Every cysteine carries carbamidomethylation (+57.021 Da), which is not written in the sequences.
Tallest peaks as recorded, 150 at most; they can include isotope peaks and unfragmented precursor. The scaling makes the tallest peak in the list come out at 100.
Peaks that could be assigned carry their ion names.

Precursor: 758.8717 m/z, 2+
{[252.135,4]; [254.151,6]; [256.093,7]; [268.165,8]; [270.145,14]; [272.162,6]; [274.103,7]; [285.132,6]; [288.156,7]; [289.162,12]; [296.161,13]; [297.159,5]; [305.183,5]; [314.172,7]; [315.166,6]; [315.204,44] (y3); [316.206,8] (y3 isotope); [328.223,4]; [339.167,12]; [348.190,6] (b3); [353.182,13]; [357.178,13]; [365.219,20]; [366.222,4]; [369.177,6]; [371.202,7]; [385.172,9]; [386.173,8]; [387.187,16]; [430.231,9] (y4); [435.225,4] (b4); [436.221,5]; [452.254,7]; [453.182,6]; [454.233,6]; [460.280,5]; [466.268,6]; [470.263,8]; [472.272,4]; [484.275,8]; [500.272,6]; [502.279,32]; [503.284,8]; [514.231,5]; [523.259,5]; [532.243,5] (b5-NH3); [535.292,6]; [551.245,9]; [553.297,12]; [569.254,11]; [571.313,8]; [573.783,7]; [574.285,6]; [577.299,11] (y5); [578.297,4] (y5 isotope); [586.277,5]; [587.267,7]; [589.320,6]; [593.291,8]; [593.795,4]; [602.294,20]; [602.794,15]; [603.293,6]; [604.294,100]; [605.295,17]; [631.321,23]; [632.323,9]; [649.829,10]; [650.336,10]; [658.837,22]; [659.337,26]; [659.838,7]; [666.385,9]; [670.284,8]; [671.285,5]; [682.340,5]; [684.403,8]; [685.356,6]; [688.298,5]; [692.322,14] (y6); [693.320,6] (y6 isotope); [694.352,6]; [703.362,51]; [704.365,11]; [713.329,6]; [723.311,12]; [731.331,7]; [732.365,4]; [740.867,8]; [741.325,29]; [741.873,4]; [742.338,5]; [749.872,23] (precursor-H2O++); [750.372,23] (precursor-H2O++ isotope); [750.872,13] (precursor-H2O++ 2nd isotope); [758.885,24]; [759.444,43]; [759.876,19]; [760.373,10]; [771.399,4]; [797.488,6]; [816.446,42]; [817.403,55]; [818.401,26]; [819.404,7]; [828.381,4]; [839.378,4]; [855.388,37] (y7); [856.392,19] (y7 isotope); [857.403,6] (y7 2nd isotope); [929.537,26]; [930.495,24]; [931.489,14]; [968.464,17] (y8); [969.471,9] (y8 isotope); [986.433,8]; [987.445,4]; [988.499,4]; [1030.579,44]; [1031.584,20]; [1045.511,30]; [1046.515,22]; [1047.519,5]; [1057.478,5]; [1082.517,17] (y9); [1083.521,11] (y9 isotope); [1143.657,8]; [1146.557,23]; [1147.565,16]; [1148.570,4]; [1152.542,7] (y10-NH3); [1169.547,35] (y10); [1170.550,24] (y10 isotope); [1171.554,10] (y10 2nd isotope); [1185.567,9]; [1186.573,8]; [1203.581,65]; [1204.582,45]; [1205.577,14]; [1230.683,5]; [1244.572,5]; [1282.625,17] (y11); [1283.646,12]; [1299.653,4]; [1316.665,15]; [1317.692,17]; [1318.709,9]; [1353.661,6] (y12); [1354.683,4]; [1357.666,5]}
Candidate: YALSNLYDFDPAK
ID confidence: secure
Modified residues: none | Backbone bonds with an ion: 10 of 12 | Source protein: Isoleucine--tRNA ligase (ileS, A0AAE6FV03) | Measured neutral mass: 1515.729 Da | Residues the ladder does not order: P11-K13
Probably co-isolated: EALGTDIWEHFAK, 2+, precursor 758.88. Ions: b3 314.172, y3 365.219, y4 502.279, b6 587.267, y5 631.321, y6 817.403, y8 1045.511, y9 1146.557, y10 1203.581, y11 1316.665

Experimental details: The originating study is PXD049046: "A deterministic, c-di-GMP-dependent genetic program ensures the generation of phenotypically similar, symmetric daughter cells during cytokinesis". Sampled organism(s): Myxococcus xanthus. Cells with biotin 100 µM and cephalexin 35 µg/ml for 4 h; RIPA lysis, streptavidin bead enrichment, on-bead trypsin digest, C18 desalting; nanoLC C18 40 min gradient, Orbitrap Exploris 480, data-dependent acquisition. Experimental condition: material: cells; treatment: biotin 100 µM and cephalexin 35 µg/ml; time: 4 h; medium: 1% CTT liquid medium; extract: streptavidin enrichment of biotinylated proteins, on-bead tryptic digest. Proteins were subjected to digestion with trypsin. Instrument used: Orbitrap Exploris 480. Fragmentation used: HCD.